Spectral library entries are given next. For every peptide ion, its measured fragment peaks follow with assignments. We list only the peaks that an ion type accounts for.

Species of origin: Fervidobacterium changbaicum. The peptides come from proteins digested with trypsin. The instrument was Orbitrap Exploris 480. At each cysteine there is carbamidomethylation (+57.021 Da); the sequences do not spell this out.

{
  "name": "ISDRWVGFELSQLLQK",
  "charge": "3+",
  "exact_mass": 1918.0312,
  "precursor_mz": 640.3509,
  "mass_to_charge": [120.081,129.102,130.085,147.113,173.128,177.102,201.123,205.095,216.098,257.160,258.145,275.172,329.182,388.254,472.250,501.335,629.397,658.328,701.341,716.432,729.400,757.392,814.421,829.517,903.480,903.981,958.550,961.478,1062.539,1090.521],
  "rel": [999,312,69,220,83,177,125,128,188,133,227,166,257,185,115,175,143,85,92,554,128,263,446,350,126,220,198,331,128,558],
  "ann": ["imm. F","y1-H2O","y1-NH3","y1","a2","internal-GF-CO","b2","internal-GF","internal-SQ","y2-H2O","y2-NH3","y2","internal-LSQ","y3","b4","y4","y5","b5","b12-NH3²⁺","y6","a6","b6","b7","y7","y15²⁺","y15²⁺ M+1","y8","b8","a9","b9"]
}
Posterior probability: 99%

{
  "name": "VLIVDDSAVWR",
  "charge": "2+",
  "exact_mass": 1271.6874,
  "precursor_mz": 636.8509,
  "mass_to_charge": [158.093,159.092,175.120,185.165,213.160,326.243,531.304,618.339,733.371,848.399,947.462,1060.541],
  "rel": [106,182,265,865,999,110,103,230,204,747,807,590],
  "ann": ["y1-NH3","imm. W","y1","a2","b2","b3","y4","y5","y6","y7","y8","y9"]
}
Posterior probability: 99%

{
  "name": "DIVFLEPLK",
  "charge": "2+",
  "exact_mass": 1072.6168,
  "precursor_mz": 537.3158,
  "mass_to_charge": [120.081,129.103,130.086,147.113,201.123,211.144,219.150,229.119,243.135,247.144,260.197,328.187,357.249,360.229,423.260,468.281,486.290,599.377,746.444,845.511],
  "rel": [290,146,91,192,999,67,81,365,32,77,99,37,523,33,55,70,59,160,275,298],
  "ann": ["imm. F","y1-H2O","y1-NH3","y1","a2","internal-PL","internal-VF-CO","b2","internal-LE","internal-VF","y2","b3","y3","internal-IVF","y7²⁺","y4-H2O","y4","y5","y6","y7"]
}
Posterior probability: 99%

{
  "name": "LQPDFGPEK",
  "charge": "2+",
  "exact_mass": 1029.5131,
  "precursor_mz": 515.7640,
  "mass_to_charge": [225.123,242.149,373.207,395.189,430.227,577.297,692.320,789.373],
  "rel": [248,386,199,149,205,384,152,999],
  "ann": ["b2-NH3","b2","y3","y7²⁺","y4","y5","y6","y7"]
}
Posterior probability: 99%